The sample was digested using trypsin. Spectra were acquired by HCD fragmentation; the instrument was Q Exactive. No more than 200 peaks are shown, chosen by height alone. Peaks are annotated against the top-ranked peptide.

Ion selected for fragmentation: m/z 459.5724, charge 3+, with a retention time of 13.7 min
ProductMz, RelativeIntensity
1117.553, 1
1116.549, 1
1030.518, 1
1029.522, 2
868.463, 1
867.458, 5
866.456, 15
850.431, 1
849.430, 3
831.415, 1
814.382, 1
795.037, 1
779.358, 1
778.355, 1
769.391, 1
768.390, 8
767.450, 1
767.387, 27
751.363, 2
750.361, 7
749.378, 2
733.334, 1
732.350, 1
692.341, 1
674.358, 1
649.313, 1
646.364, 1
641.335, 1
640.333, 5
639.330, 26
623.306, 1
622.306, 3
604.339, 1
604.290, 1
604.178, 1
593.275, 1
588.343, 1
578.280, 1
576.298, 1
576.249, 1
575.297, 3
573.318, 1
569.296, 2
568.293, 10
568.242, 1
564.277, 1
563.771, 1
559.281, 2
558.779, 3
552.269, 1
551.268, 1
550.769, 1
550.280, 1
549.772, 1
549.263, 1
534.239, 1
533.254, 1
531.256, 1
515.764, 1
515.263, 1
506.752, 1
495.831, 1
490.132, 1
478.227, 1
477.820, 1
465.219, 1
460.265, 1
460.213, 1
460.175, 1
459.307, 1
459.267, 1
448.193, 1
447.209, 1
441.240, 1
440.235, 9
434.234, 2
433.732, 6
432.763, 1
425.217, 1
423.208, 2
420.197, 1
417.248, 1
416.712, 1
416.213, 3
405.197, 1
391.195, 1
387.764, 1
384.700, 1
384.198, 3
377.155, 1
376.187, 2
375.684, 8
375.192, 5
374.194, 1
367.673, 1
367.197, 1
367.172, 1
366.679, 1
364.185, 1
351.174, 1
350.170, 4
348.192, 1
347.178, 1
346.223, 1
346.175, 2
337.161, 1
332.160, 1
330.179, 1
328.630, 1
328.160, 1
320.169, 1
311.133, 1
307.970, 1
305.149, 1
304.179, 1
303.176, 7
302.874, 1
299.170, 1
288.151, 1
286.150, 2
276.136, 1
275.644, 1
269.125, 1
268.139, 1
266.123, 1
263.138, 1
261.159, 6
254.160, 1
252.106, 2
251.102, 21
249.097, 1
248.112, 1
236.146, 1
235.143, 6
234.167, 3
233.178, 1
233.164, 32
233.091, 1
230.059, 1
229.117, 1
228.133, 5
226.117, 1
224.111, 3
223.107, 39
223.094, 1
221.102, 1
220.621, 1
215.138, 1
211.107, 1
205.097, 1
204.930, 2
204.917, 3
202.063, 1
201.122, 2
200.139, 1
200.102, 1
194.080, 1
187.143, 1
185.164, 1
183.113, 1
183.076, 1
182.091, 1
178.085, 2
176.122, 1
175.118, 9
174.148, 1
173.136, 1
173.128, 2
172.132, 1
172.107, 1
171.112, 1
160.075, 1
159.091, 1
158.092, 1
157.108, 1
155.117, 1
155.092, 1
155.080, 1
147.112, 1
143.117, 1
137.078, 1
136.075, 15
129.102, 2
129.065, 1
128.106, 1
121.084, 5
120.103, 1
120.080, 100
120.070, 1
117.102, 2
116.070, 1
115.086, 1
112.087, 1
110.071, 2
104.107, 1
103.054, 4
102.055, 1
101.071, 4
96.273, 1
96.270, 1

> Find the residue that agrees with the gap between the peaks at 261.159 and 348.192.
The gap is 87.033, which matches serine (S), residue mass 87.032.

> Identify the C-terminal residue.
R = arginine.

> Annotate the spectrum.
175.12  y1
303.18  y2
440.24  y3
220.62  y3^2+
568.29  y4
639.33  y5
320.17  y5^2+
767.39  y6
384.20  y6^2+
866.46  y7
433.73  y7^2+
1029.52  y8
515.26  y8^2+
1116.55  y9
558.78  y9^2+
261.16  b2
348.19  b3
157.11  y1-18
158.09  y1-17
286.15  y2-17
423.21  y3-17
550.28  y4-18
551.27  y4-17
276.14  y4-17^2+
622.31  y5-17
750.36  y6-17
375.68  y6-17^2+
849.43  y7-17
425.22  y7-17^2+
506.75  y8-17^2+
549.77  y9-18^2+
330.18  b3-18
233.16  a2
172.11  internal-QA-28
173.13  internal-LS-28
183.11  internal-LS-18
200.10  internal-QA
200.14  internal-VQ-28
201.12  internal-LS
223.11  internal-SY-28
228.13  internal-VQ
233.09  internal-SY-18
235.14  internal-YV-28
251.10  internal-SY
263.14  internal-YV
266.12  internal-QH
299.17  internal-VQA
328.16  internal-QAQ
332.16  internal-SYV-18
337.16  internal-AQH
346.18  internal-LSY-18
350.17  internal-SYV
364.19  internal-LSY
391.20  internal-YVQ
465.22  internal-QAQH
478.23  internal-SYVQ
101.07  Imm-Q
110.07  Imm-H
112.09  Imm-R-17
120.08  Imm-F
136.08  Imm-Y
121.08  Imm-F iso1
137.08  Imm-Y iso1
176.12  y1 iso1
224.11  internal-SY-28 iso1
234.17  a2 iso1
236.15  internal-YV-28 iso1
252.11  internal-SY iso1
304.18  y2 iso1
347.18  internal-LSY-18 iso1
351.17  internal-SYV iso1
376.19  y6-17^2+ iso1
384.70  y6^2+ iso1
434.23  y7^2+ iso1
441.24  y3 iso1
515.76  y8^2+ iso1
552.27  y4-17 iso1
559.28  y9^2+ iso1
569.30  y4 iso1
623.31  y5-17 iso1
640.33  y5 iso1
641.34  y5 iso2
751.36  y6-17 iso1
768.39  y6 iso1
769.39  y6 iso2
850.43  y7-17 iso1
867.46  y7 iso1
868.46  y7 iso2
1030.52  y8 iso1
1117.55  y9 iso1

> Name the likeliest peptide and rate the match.
* FLSYVQAQHQR	very strong

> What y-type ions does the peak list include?
y1, y2, y3, y4, y5, y6, y7, y8 and y9.

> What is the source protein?
2-methoxy-6-polyprenyl-1,4-benzoquinol methylase, mitochondrial (Coq5, Q9CXI0), residues 124 to 134.

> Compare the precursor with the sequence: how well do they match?
Referenced to the computed m/z of 459.5738, the error is -3.1 ppm.